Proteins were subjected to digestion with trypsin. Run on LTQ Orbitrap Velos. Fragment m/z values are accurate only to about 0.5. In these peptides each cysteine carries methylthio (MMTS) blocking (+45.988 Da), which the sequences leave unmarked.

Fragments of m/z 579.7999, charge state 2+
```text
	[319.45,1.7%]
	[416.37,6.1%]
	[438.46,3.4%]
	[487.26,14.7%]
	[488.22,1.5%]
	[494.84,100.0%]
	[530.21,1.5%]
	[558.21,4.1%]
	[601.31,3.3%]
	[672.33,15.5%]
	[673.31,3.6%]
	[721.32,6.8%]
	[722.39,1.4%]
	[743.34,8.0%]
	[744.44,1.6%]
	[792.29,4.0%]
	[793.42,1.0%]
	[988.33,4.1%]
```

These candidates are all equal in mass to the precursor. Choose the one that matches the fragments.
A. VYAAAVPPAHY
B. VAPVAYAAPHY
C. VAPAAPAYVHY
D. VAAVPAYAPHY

B

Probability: 0.99
Identified fragments: {"487.26": "y4", "558.21": "y5", "721.32": "y6", "792.29": "y7", "988.33": "y9", "494.84": "y9++", "601.31": "b6", "672.33": "b7", "743.34": "b8", "488.22": "y4 13C", "673.31": "b7 13C", "722.39": "y6 13C", "744.44": "b8 13C", "793.42": "y7 13C"}